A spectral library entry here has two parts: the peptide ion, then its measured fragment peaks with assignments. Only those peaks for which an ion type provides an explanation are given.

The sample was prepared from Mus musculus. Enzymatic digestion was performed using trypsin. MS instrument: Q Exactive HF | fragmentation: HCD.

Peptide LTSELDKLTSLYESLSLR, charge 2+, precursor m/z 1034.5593
• mz 136.076 abund 49.4 (imm(Y))
• mz 175.119 abund 47.1 (y1)
• mz 197.128 abund 16.2 (b2-H2O)
• mz 215.138 abund 16.6 (b2)
• mz 431.213 abund 36.1 (b4)
• mz 575.345 abund 10.8 (y5)
• mz 704.390 abund 11.1 (y6)
• mz 867.456 abund 35.5 (y7)
• mz 900.489 abund 17.4 (b8)
• mz 1025.549 abund 18.1 (p-H2O(2+))
• mz 1067.578 abund 21.8 (y9)
• mz 1168.626 abund 100.0 (y10)
• mz 1281.697 abund 77.3 (y11)
• mz 1409.782 abund 14.4 (y12)
• mz 1524.819 abund 40.8 (y13)
Posterior probability: 99%